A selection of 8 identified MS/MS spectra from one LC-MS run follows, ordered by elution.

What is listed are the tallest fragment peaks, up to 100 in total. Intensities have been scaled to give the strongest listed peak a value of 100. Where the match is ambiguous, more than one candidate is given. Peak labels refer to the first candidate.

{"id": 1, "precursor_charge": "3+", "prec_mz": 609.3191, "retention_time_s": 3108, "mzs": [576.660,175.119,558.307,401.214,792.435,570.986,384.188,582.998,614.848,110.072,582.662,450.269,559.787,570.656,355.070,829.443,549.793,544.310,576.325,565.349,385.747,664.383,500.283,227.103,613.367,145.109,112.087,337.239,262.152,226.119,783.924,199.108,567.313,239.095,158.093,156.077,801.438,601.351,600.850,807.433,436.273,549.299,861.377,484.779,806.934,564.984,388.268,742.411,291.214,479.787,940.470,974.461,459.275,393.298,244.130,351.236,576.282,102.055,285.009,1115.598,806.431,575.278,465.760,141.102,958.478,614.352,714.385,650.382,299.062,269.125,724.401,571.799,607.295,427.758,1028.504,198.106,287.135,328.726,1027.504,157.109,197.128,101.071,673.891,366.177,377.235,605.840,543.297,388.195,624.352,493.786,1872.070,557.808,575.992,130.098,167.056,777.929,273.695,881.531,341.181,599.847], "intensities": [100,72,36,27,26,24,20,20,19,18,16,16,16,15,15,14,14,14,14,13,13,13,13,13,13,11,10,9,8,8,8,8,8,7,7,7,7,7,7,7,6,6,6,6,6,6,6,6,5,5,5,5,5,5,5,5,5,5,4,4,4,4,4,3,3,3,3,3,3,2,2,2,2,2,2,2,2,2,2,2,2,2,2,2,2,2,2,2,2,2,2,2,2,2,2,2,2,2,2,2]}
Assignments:
175.119	y1
401.214	y3
500.283	y4
613.367	y5
742.411	y6
829.443	y7
958.478	y8
351.236	b3 2+
607.295	b7 2+
157.109	y1-H2O
158.093	y1-NH3
287.135	y2-NH3
384.188	y3-NH3
724.401	y6-H2O
940.470	y8-H2O
1027.504	y9-H3PO4
714.385	y11-H3PO4 2+
385.747	b4-H3PO4 2+
450.269	b5-H3PO4 2+
493.786	b6-H3PO4 2+
1115.598	b7-H3PO4
558.307	b7-H3PO4 2+
614.848	b8-H3PO4 2+
664.383	b9-H3PO4 2+
576.660	precursor-H3PO4 3+
197.128	VP internal
199.108	PE-CO internal
227.103	PE internal
101.071	immonium Q
102.055	immonium E
112.087	immonium R-NH3
145.109	tag ion
1028.504	y9-H3PO4 M+1
Likeliest peptide: [+144.1021]-RK[+144.1021]QS[+79.9663]ESEIVPER
Conf.: 0.99

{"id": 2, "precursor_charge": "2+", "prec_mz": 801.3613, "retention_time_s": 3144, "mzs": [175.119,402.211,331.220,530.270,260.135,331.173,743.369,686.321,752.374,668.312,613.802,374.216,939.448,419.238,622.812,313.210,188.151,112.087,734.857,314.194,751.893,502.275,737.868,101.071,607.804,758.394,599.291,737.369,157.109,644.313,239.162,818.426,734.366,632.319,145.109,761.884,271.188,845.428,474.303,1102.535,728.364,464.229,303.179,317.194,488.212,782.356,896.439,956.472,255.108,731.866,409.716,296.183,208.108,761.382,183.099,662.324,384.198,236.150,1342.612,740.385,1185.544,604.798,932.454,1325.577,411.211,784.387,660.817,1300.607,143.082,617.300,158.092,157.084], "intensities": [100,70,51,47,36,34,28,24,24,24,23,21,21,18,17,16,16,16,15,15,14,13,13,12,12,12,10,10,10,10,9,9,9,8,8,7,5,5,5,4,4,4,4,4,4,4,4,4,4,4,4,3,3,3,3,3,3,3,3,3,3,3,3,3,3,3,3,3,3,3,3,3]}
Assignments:
175.119	y1
331.220	y2
818.426	y7
409.716	y7 2+
260.135	b1
331.173	b2
402.211	b3
530.270	b4
617.300	b5
157.109	y1-H2O
158.092	y1-NH3
313.210	y2-H2O
314.194	y2-NH3
1102.535	y10-H3PO4
622.812	y12-H3PO4 2+
384.198	b3-H2O
599.291	b5-H2O
686.321	b6-H3PO4
303.179	a2
374.216	a3
502.275	a4
752.374	precursor-H3PO4 2+
143.082	AA internal
488.212	PAFGD internal
644.313	PAFGDR internal
101.071	immonium Q
112.087	immonium R-NH3
145.109	tag ion
Likeliest peptide: [+144.1021]-DAAQSS[+79.9663]PAFGDRR
Conf.: 0.98

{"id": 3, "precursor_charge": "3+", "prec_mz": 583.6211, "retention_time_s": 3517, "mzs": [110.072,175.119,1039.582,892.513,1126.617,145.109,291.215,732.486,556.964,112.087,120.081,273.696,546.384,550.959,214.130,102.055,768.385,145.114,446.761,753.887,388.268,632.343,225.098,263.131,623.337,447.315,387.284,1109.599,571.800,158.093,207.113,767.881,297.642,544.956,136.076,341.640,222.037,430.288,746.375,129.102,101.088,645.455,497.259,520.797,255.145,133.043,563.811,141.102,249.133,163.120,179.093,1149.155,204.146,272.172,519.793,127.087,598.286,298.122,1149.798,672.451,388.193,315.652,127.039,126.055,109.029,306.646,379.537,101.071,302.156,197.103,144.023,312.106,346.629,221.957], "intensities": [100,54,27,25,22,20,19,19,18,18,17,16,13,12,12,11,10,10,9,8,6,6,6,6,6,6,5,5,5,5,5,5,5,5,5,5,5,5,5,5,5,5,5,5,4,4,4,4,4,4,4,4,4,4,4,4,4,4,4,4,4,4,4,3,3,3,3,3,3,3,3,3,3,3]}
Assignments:
175.119	y1
447.315	y2
546.384	y3
273.696	y3 2+
645.455	y4
732.486	y5
892.513	y6
446.761	y6 2+
1039.582	y7
1126.617	y8
563.811	y8 2+
632.343	y9 2+
312.106	b1
158.093	y1-NH3
430.288	y2-NH3
1109.599	y8-NH3
623.337	y9-H2O 2+
388.193	b3-H3PO4
263.131	b4-H3PO4 2+
306.646	b5-H3PO4 2+
346.629	b5-H2O 2+
550.959	precursor-H3PO4 3+
197.103	SH-CO internal
225.098	SH internal
110.072	immonium H
112.087	immonium R-NH3
120.081	immonium F
133.043	immonium C(cam)
145.109	tag ion
Likeliest peptide: [+144.1021]-S[+79.9663]SSHSFC[+57.0215]SVVK[+144.1021]R
Conf.: 0.85
Other possibilities: [+144.1021]-SSS[+79.9663]HSFC[+57.0215]SVVK[+144.1021]R, 0.05; [+144.1021]-SS[+79.9663]SHSFC[+57.0215]SVVK[+144.1021]R, 0.05
The doubt is over which residue is modified.

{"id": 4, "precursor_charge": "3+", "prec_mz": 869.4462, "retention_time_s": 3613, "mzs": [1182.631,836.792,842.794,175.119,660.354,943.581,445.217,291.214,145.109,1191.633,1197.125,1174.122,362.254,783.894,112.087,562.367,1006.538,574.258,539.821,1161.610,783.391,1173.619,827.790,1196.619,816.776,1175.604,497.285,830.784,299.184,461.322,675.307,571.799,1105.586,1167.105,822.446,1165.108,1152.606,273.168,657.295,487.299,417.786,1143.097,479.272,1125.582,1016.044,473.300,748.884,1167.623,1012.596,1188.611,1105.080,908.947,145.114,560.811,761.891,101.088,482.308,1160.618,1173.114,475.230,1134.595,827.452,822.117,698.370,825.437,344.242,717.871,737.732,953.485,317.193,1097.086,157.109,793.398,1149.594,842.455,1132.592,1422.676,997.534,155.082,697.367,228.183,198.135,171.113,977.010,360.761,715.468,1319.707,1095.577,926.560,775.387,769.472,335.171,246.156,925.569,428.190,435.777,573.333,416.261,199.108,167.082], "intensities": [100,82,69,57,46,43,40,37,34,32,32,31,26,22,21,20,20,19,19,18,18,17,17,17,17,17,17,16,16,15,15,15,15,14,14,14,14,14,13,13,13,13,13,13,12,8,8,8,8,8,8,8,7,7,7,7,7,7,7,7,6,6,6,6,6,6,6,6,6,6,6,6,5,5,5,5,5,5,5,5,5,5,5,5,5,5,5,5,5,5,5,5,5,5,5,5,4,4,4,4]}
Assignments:
175.119	y1
246.156	y2
317.193	y3
416.261	y4
487.299	y5
943.581	y8
299.184	b2
497.285	b4
953.485	b9
748.884	b15 2+
157.109	y1-H2O
925.569	y8-H2O
926.560	y8-NH3
1012.596	y9-H3PO4
1006.538	y20-H3PO4 2+
1105.586	y22-H3PO4 2+
479.272	b4-H2O
783.391	b16-H3PO4 2+
1167.623	b23-H3PO4 2+
836.792	precursor-H3PO4 3+
112.087	immonium R-NH3
145.109	tag ion
783.894	b16-H3PO4 2+ M+1
Likeliest peptide: [+144.1021]-PGPTPSGTNVGSSGRS[+79.9663]PSK[+144.1021]AVAAR
Conf.: 0.90

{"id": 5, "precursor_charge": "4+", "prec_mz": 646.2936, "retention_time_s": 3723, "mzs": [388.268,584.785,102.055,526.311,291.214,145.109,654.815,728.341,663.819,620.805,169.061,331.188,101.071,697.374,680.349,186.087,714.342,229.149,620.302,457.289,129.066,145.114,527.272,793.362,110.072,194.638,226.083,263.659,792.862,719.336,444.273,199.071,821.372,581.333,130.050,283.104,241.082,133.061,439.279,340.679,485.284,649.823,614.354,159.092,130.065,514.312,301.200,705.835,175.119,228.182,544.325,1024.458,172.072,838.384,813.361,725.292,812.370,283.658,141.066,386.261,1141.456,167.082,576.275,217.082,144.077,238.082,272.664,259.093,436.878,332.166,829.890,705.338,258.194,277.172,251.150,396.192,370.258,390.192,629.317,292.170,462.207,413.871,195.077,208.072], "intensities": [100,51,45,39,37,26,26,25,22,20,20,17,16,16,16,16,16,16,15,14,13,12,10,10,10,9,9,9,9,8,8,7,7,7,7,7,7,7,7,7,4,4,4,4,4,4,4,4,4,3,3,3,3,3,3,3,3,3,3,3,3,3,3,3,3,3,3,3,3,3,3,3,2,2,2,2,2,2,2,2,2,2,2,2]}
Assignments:
291.214	y1
388.268	y2
194.638	y2 2+
813.361	y6
331.188	b1
444.273	b2
581.333	b3
527.272	b8 2+
584.785	b9 2+
390.192	b9 3+
620.302	b10 2+
413.871	b10 3+
663.819	b11 2+
728.341	b12 2+
792.862	b13 2+
821.372	b14 2+
370.258	y2-H2O
457.289	y3-H3PO4
229.149	y3-H3PO4 2+
544.325	y4-H3PO4
272.664	y4-H3PO4 2+
462.207	y7-H2O 2+
576.275	b9-NH3 2+
654.815	b11-H2O 2+
719.336	b12-H2O 2+
812.370	b14-H2O 2+
144.077	NG-CO internal
172.072	NG internal
186.087	GQ internal
199.071	SE-H2O internal
217.082	SE internal
241.082	EE-H2O internal
251.150	LH internal
259.093	EE internal
101.071	immonium Q
102.055	immonium E
110.072	immonium H
159.092	immonium W
145.109	tag ion
620.805	b10 2+ M+1
793.362	b13 2+ M+1
Likeliest peptide: [+144.1021]-WLHSGRGDDASEEGQNGSS[+79.9663]PK[+144.1021]
Conf.: 0.99

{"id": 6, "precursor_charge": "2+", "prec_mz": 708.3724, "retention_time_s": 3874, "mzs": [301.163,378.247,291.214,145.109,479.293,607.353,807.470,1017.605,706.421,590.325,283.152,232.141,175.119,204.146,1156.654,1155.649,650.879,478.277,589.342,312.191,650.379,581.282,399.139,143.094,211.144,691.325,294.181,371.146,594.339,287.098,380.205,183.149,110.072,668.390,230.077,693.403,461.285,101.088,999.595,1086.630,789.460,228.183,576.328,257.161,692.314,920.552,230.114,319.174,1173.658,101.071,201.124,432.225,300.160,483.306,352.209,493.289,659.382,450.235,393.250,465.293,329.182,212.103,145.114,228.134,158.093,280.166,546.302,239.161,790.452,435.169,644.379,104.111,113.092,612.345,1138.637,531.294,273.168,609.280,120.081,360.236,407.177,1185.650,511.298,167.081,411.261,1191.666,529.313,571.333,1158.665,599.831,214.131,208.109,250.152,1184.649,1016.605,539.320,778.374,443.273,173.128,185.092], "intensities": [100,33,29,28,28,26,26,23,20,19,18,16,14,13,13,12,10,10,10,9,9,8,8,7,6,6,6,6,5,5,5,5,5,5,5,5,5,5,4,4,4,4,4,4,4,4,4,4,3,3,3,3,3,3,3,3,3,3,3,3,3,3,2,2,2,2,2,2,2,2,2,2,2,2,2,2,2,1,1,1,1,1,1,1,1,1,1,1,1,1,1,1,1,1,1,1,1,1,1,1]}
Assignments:
291.214	y1
378.247	y2
479.293	y3
607.353	y4
706.421	y5
807.470	y6
920.552	y7
1017.605	y8
232.141	b1
399.139	b2
609.280	b4
360.236	y2-H2O
461.285	y3-H2O
589.342	y4-H2O
590.325	y4-NH3
789.460	y6-H2O
999.595	y8-H2O
1086.630	y9-H3PO4
301.163	b2-H3PO4
511.298	b4-H3PO4
612.345	b5-H3PO4
692.314	b5-H2O
204.146	a1
371.146	a2
581.282	a4
659.382	precursor-H3PO4 2+
173.128	TV-CO internal
183.149	PI-CO internal
201.124	TV internal
211.144	PI internal
212.103	QT-H2O internal
228.134	VQ internal
230.114	QT internal
294.181	PIT-H2O internal
312.191	PIT internal
329.182	TVQ internal
411.261	PITV internal
539.320	PITVQ internal
101.071	immonium Q
145.109	tag ion
Likeliest peptide: [+144.1021]-SS[+79.9663]PITVQTSK[+144.1021]
Conf.: 0.99

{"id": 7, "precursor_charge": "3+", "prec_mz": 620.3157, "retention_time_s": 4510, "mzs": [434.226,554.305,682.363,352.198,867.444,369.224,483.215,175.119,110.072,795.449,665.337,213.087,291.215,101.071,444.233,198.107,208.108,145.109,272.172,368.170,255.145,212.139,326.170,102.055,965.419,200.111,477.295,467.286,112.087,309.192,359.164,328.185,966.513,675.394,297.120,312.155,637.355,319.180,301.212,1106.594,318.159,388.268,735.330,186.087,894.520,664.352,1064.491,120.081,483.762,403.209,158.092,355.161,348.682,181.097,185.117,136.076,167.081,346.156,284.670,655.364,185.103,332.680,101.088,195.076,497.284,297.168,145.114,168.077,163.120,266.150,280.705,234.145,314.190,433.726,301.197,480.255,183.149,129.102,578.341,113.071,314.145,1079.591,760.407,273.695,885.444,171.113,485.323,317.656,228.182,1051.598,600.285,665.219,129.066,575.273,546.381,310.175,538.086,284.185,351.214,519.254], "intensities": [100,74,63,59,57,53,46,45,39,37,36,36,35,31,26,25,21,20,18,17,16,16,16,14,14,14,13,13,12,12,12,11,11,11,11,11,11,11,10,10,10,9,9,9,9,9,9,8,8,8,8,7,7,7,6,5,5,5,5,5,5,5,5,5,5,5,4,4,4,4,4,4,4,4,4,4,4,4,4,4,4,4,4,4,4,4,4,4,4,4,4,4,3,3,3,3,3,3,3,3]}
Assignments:
175.119	y1
272.172	y2
369.224	y3
185.117	y3 2+
497.284	y4
554.305	y5
682.363	y6
795.449	y7
894.520	y8
1106.594	y10
301.212	b1
965.419	b7
483.215	b7 2+
1064.491	b8
158.092	y1-NH3
255.145	y2-NH3
351.214	y3-H2O
352.198	y3-NH3
480.255	y4-NH3
665.337	y6-NH3
467.286	b3-H3PO4
234.145	b3-H3PO4 2+
284.670	b4-H3PO4 2+
655.364	b5-H3PO4
735.330	b5-H2O
328.185	b5-H3PO4 2+
368.170	b5-H2O 2+
867.444	b7-H3PO4
434.226	b7-H3PO4 2+
966.513	b8-H3PO4
483.762	b8-H3PO4 2+
1079.591	b9-H3PO4
186.087	QG internal
213.087	PD internal
312.155	PDV internal
314.145	QGQ internal
665.219	PS[+79.9663]TSPD internal
101.071	immonium Q
112.087	immonium R-NH3
145.109	tag ion
Likeliest peptide: [+144.1021]-RPS[+79.9663]TSPDVLQGQPPR
Conf.: 0.90

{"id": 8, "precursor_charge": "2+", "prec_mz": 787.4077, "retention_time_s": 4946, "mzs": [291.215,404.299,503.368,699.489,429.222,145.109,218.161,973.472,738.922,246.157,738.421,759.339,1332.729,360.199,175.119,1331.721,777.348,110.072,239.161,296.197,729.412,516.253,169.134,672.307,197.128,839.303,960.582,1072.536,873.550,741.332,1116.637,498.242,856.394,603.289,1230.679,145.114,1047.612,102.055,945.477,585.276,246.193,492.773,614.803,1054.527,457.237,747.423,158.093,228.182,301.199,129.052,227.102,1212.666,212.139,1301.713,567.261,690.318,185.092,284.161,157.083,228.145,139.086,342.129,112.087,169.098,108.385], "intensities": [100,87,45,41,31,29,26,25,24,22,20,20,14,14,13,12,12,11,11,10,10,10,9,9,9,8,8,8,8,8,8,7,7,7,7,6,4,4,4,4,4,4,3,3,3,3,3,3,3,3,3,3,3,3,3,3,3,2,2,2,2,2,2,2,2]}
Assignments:
291.215	y1
404.299	y2
503.368	y3
699.489	y5
873.550	y7
960.582	y8
1047.612	y9
246.157	b1
360.199	b2
1116.637	y10-H3PO4
1230.679	y11-H3PO4
429.222	b3-H3PO4
516.253	b4-H3PO4
603.289	b5-H3PO4
690.318	b6-H3PO4
777.348	b7-H3PO4
973.472	b9-H3PO4
1072.536	b10-H3PO4
218.161	a1
738.421	precursor-H3PO4 2+
169.134	PV-CO internal
185.092	SP internal
197.128	PV internal
284.161	SPV internal
296.197	PVV internal
145.109	tag ion
738.922	precursor-H3PO4 2+ M+1
Likeliest peptide: [+144.1021]-TNS[+79.9663]SSSSPVVLK[+144.1021]
Conf.: 0.98

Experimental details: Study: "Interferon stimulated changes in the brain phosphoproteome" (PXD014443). Taxonomy: Mus musculus. Recorded for this sample: material: primary astrocytes; extract: singly phosphorylated peptides; fraction: 2. Protease for the digest: trypsin. Instrument of acquisition: Q Exactive.